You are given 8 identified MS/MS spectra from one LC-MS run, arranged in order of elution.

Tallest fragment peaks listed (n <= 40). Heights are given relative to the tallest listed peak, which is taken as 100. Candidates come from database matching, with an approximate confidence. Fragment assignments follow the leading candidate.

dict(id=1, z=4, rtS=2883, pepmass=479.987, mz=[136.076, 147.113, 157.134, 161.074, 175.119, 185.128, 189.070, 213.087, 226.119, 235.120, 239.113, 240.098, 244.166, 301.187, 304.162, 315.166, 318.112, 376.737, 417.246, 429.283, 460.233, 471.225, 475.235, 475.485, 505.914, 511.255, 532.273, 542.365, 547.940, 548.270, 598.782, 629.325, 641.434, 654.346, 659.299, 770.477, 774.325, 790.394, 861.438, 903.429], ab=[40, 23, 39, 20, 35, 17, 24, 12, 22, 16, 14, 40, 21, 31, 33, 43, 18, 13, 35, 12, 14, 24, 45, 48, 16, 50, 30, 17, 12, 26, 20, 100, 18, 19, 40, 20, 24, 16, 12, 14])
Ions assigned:
| m/z | ion |
|---|---|
| 175.119 | y1 +R |
| 304.162 | y2 +E |
| 417.246 | y3 +L |
| 532.273 | y4 +D |
| 629.325 | y5 +P |
| 315.166 | y5++ |
| 511.255 | y12+++ |
| 239.113 | b2-H2O |
| 240.098 | b2-NH3 |
| 475.235 | p-H2O++++ |
| 475.485 | p-NH3++++ |
| 213.087 | internal PD |
| 226.119 | internal QP |
| 136.076 | immonium Y |
ID: QQQPDREYNKPDLER as its M+1 isotope [90%]
Modified residues: none
Intensity explained: 51%
Bond coverage: 6 of 14
From protein: EF-hand domain-containing protein (NEMVEDRAFT_v1g240187, A7RRJ7)
Protein positions: 224-238

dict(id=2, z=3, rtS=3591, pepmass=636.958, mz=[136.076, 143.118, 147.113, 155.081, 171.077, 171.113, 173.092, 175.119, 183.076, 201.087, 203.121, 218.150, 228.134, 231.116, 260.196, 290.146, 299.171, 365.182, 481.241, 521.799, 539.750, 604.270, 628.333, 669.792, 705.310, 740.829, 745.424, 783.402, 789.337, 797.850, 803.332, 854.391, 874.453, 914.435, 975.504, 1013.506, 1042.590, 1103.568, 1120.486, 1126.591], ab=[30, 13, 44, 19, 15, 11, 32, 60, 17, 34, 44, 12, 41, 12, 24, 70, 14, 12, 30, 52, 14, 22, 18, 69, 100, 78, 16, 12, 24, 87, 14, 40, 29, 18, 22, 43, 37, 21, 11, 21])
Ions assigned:
| m/z | ion |
|---|---|
| 175.119 | y1 +R |
| 290.146 | y2 +D |
| 539.750 | y8++ |
| 604.270 | y9++ +E |
| 669.792 | y10++ +M |
| 705.310 | y11++ +A |
| 740.829 | y12++ +A |
| 797.850 | y13++ +N |
| 854.391 | y14++ +L |
| 201.087 | b2 +EA |
| 789.337 | y13-NH3++ |
| 183.076 | b2-H2O |
| 481.241 | b5-H2O |
| 173.092 | a2 |
| 228.134 | internal LN |
| 299.171 | internal ALN |
ID: EALNAAMEEEMKRDDR as its M+1 isotope [99%]
Modified residues: none
Intensity explained: 57%
Bond coverage: 9 of 15
From protein: Pyruvate dehydrogenase E1 component subunit beta (NEMVEDRAFT_v1g236978, A7S6S9)
Protein positions: 41-56

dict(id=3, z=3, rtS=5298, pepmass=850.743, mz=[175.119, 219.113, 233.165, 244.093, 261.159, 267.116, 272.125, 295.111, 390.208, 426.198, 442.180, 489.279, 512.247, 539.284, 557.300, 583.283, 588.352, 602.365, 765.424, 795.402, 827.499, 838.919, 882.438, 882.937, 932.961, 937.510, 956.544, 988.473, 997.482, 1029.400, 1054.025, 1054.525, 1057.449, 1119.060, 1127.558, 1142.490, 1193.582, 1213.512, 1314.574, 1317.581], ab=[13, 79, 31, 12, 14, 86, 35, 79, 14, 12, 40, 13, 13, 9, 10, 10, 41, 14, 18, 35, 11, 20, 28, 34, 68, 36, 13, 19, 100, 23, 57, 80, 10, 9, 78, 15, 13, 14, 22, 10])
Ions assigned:
| m/z | ion |
|---|---|
| 175.119 | y1 +R |
| 390.208 | y3 +SQ |
| 489.279 | y4 +V |
| 602.365 | y5 +L |
| 765.424 | y6 +Y |
| 937.510 | y8 +TA |
| 795.402 | y14++ |
| 838.919 | y15++ +S |
| 882.438 | y16++ +S |
| 932.961 | y17++ +T |
| 997.482 | y18++ +E |
| 1054.025 | y19++ +I |
| 1127.558 | y20++ +F |
| 295.111 | b2 +YM |
| 442.180 | b3 +F |
| 988.473 | y18-H2O++ |
| 267.116 | a2 |
| 233.165 | internal FI-CO |
| 261.159 | internal FI |
| 272.125 | internal SSP |
| 882.937 | y16++ iso1 |
| 1054.525 | y19++ iso1 |
ID: YMFIETSSPRNP[+15.9949]GDTAYLVSQR as its M+2 isotope [90%]; or YMFIETSSP[+15.9949]RNPGDTAYLVSQR as its M+2 isotope [5%]
Modified residues: oxidation on P12
Intensity explained: 74%
Bond coverage: 13 of 21
From protein: Uncharacterized protein (NEMVEDRAFT_v1g198667, A7RL30)
Protein positions: 3365-3386

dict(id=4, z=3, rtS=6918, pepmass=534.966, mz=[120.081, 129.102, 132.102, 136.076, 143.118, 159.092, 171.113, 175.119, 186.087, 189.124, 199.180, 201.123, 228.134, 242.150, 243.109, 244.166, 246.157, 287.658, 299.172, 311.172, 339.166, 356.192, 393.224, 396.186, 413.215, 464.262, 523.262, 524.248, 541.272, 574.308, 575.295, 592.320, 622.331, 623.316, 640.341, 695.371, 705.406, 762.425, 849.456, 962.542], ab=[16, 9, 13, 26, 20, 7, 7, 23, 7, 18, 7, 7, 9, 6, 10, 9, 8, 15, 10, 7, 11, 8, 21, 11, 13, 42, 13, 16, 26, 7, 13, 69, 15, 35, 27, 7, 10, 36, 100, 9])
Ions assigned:
| m/z | ion |
|---|---|
| 175.119 | y1 +R |
| 246.157 | y2 +A |
| 393.224 | y3 +F |
| 464.262 | y4 +A |
| 592.320 | y5 +Q |
| 705.406 | y6 +I |
| 762.425 | y7 +G |
| 849.456 | y8 +S |
| 962.542 | y9 +I |
| 243.109 | b2 +QN |
| 356.192 | b3 +L |
| 413.215 | b4 +G |
| 541.272 | b5 +Q |
| 640.341 | b6 +V |
| 575.295 | y5-NH3 |
| 339.166 | b3-NH3 |
| 396.186 | b4-NH3 |
| 523.262 | b5-H2O |
| 524.248 | b5-NH3 |
| 622.331 | b6-H2O |
| 623.316 | b6-NH3 |
| 143.118 | internal LG-CO |
| 171.113 | internal LG |
| 186.087 | internal GQ |
| 201.123 | internal IS |
| 228.134 | internal NL |
| 242.150 | internal IQ |
| 299.172 | internal LGQ |
| 120.081 | immonium F |
ID: QNLGQVISGIQAFAR as its M+1 isotope [99%]
Modified residues: none
Intensity explained: 83%
Bond coverage: 13 of 14
From protein: Uncharacterized protein (NEMVEDRAFT_v1g200105, A7RPE6)
Protein positions: 1214-1228

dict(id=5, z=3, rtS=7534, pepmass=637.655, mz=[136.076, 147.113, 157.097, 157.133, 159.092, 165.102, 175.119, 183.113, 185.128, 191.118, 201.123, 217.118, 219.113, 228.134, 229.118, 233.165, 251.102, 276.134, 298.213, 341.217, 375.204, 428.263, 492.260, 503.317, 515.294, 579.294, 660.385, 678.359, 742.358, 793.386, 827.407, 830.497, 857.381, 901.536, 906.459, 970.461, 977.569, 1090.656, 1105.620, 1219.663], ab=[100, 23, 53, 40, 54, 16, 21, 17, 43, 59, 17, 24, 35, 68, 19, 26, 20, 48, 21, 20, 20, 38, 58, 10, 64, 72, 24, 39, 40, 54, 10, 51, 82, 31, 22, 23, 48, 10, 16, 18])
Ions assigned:
| m/z | ion |
|---|---|
| 175.119 | y1 +R |
| 492.260 | y4 +GLM[+15.9949] |
| 579.294 | y5 +S |
| 742.358 | y6 +Y |
| 857.381 | y7 +D |
| 970.461 | y8 +L |
| 157.097 | b2 +GV |
| 228.134 | b3 +A |
| 341.217 | b4 +I |
| 827.407 | b8 |
| 428.263 | y4-CH4SO |
| 515.294 | y5-CH4SO |
| 678.359 | y6-CH4SO |
| 793.386 | y7-CH4SO |
| 157.133 | internal AI-CO |
| 185.128 | internal AI |
| 201.123 | internal DL-CO |
| 229.118 | internal DL |
| 251.102 | internal YS |
| 136.076 | immonium Y |
| 159.092 | immonium W |
ID: GVAIWNADLLDYSGLM[+15.9949]R as its M+1 isotope [99%]
Modified residues: oxidation on M16
Intensity explained: 64%
Bond coverage: 10 of 16
From protein: GH18 domain-containing protein (NEMVEDRAFT_v1g171613, A7SKK4)
Protein positions: 345-361

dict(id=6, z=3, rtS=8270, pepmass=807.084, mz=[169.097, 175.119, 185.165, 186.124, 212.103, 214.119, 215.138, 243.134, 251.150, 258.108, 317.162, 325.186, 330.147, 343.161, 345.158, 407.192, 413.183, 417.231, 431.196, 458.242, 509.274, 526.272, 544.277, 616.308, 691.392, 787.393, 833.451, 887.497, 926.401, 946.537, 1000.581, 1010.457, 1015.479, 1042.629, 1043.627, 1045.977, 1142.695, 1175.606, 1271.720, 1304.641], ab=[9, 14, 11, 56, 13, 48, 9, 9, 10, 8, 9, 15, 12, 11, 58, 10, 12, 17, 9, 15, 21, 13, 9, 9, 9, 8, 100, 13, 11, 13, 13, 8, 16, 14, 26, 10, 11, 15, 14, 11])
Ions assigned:
| m/z | ion |
|---|---|
| 509.274 | y4 |
| 833.451 | y7 +PNI |
| 417.231 | y7++ |
| 946.537 | y8 +I |
| 1175.606 | y10 +ND |
| 1304.641 | y11 +E |
| 214.119 | b2 +NV |
| 345.158 | b3 +M |
| 458.242 | b4 +I |
| 787.393 | b7 +PMT |
| 186.124 | a2 |
| 317.162 | a3 |
| 212.103 | internal PN |
| 215.138 | internal TI |
| 243.134 | internal LE |
| 325.186 | internal IPN |
| 330.147 | internal PMT |
| 343.161 | internal NDI |
| 431.196 | internal PMTT |
| 544.277 | internal PMTTI |
| 616.308 | internal PNIYQ |
ID: NVMIPMTTILENDIPNIYQAK as its M+1 isotope [90%]
Modified residues: none
Intensity explained: 67%
Bond coverage: 9 of 20
From protein: Rho GTPase-activating protein 44 (NEMVEDRAFT_v1g159777, A7RKJ0)
Protein positions: 118-138

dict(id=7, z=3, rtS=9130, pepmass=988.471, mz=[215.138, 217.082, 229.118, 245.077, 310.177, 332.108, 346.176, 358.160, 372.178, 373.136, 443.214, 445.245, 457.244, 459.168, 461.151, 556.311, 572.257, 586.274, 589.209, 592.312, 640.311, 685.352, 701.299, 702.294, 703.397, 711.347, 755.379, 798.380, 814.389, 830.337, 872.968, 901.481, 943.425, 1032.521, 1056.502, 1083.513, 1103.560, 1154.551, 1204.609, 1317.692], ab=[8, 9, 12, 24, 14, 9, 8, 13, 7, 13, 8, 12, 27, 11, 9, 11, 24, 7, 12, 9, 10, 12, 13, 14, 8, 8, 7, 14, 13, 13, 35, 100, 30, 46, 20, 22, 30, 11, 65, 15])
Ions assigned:
| m/z | ion |
|---|---|
| 310.177 | y2 +YK |
| 457.244 | y3 +F |
| 556.311 | y4 +V |
| 901.481 | y7 +PTF |
| 1032.521 | y8 +M |
| 1103.560 | y9 +A |
| 1204.609 | y10 +T |
| 1317.692 | y11 +I |
| 229.118 | b2 +ID |
| 443.214 | b4 +VD |
| 572.257 | b5 +E |
| 814.389 | b7 +LE |
| 943.425 | b8 +E |
| 1056.502 | b9 +L |
| 215.138 | internal IT |
| 217.082 | internal SE |
| 245.077 | internal DE |
| 332.108 | internal SED |
| 346.176 | internal PTF |
| 358.160 | internal DEL |
| 372.178 | internal ELE |
| 373.136 | internal DEQ |
| 445.245 | internal PTFV |
| 461.151 | internal SEDE |
| 592.312 | internal PTFVF |
| 755.379 | internal PTFVFY |
ID: IDVDELEELSEDEQITAMPTFVFYK as its M+2 isotope [98%]
Modified residues: none
Intensity explained: 74%
Bond coverage: 14 of 24
From protein: Thioredoxin domain-containing protein (NEMVEDRAFT_v1g162401, A7RT76)
Protein positions: 68-92

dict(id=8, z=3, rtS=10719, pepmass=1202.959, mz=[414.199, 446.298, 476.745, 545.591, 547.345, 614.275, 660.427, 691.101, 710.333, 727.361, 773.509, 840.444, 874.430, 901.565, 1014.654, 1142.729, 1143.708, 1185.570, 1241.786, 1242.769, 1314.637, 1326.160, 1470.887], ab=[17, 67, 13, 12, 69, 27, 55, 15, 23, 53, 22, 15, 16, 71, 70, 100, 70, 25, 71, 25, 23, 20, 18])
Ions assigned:
| m/z | ion |
|---|---|
| 446.298 | y4 |
| 547.345 | y5 +T |
| 660.427 | y6 +L |
| 773.509 | y7 +L |
| 901.565 | y8 +Q |
| 1014.654 | y9 +L |
| 1142.729 | y10 +Q |
| 1241.786 | y11 +V |
| 1470.887 | y13 +TQ |
| 414.199 | b4 |
| 614.275 | b6 +AE |
| 727.361 | b7 +L |
| 840.444 | b8 +L |
| 710.333 | b7-NH3 |
| 1185.570 | b11-H2O |
ID: IDNAAELLESFLEGFQDENTQVQLQLLTSIVK as its M+1 isotope [85%]
Modified residues: none
Intensity explained: 78%
Bond coverage: 13 of 31
From protein: AP complex subunit beta (NEMVEDRAFT_v1g190491, A7SJK8)
Protein positions: 460-491

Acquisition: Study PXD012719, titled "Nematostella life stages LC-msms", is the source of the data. Biological source: Nematostella vectensis. The proteins underwent trypsin digestion. Instrument: Q Exactive, HCD.